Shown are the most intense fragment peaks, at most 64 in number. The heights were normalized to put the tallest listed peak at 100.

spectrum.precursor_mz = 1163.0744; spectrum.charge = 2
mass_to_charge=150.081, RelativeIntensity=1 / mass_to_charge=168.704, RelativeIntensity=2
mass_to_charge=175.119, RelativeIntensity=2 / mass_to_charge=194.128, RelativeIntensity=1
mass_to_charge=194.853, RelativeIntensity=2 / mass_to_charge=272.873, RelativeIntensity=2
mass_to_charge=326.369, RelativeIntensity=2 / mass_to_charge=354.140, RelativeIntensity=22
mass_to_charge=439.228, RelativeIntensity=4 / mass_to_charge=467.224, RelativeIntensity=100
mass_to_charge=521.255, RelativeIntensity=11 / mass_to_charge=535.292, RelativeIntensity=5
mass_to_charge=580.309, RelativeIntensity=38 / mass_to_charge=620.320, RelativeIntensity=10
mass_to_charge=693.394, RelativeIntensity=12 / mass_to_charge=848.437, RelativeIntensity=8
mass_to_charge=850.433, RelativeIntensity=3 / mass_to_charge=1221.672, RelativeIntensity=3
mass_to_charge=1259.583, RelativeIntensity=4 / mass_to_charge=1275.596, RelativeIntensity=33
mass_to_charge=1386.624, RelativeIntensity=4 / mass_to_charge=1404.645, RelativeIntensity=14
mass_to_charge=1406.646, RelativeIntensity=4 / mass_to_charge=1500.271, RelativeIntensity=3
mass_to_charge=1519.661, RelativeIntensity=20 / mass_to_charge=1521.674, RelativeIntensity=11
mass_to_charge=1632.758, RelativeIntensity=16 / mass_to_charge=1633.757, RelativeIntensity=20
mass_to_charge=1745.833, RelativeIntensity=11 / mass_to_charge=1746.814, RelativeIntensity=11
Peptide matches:
- [Gln->pyro-Glu]-QGANLLLLDEPTNDLDVNTMR - firm
Modified residues: cyclisation to pyroglutamate on the N-terminus | Share of listed intensity explained: 86% | Cleavages seen: 11 of 20 | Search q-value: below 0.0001 | Precursor neutral mass: 2324.134 Da | Order taken from the database: Q1-N4, P11-D14, L15-D16, N18-M20
Fragment ions: 175.119 y1, 521.255 y4, 620.320 y5, 848.437 y7, 1275.596 y11, 1404.645 y12, 1519.661 y13, 1632.758 y14, 1745.833 y15, 354.140 b4, 467.224 b5, 580.309 b6, 693.394 b7, 1386.624 y12-H2O, 439.228 a5, 1633.757 y14 13C

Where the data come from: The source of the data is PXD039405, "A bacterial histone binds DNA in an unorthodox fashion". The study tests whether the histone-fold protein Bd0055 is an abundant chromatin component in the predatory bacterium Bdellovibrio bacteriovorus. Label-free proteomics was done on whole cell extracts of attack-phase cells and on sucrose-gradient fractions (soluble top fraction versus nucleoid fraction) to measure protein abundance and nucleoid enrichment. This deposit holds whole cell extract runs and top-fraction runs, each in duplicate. Proteins were digested with trypsin. MS2 fragmentation method: HCD.